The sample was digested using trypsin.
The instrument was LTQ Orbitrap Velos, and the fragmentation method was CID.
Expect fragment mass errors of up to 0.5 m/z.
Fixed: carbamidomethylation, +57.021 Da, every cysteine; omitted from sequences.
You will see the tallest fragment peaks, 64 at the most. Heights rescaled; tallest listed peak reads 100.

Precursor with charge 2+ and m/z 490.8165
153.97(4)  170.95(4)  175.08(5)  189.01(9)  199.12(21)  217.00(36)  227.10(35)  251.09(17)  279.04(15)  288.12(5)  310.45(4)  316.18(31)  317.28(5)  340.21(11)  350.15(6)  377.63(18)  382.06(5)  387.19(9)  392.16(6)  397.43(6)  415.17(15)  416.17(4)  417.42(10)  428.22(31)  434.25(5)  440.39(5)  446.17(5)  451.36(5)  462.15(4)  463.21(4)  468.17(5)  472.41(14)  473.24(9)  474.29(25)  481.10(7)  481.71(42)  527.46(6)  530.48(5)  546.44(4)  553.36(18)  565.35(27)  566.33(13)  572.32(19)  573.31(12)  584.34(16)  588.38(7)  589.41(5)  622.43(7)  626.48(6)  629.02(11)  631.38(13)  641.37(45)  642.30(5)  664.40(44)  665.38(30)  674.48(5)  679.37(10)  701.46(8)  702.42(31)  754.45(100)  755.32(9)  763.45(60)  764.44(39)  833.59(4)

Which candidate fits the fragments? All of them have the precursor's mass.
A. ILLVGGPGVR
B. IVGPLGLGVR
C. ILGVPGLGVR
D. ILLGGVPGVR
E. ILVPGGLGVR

Candidate D.

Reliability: almost certain
Ions assigned: 175.08 y1, 199.12 a2, 227.10 b2, 340.21 b3, 377.63 y8^2, 428.22 y4, 434.25 y9^2, 481.71 parent-H2O^2, 527.46 y5, 553.36 b6, 584.34 y6, 622.43 a7, 641.37 y7, 642.30 y7 isotope, 754.45 y8, 755.32 y8 isotope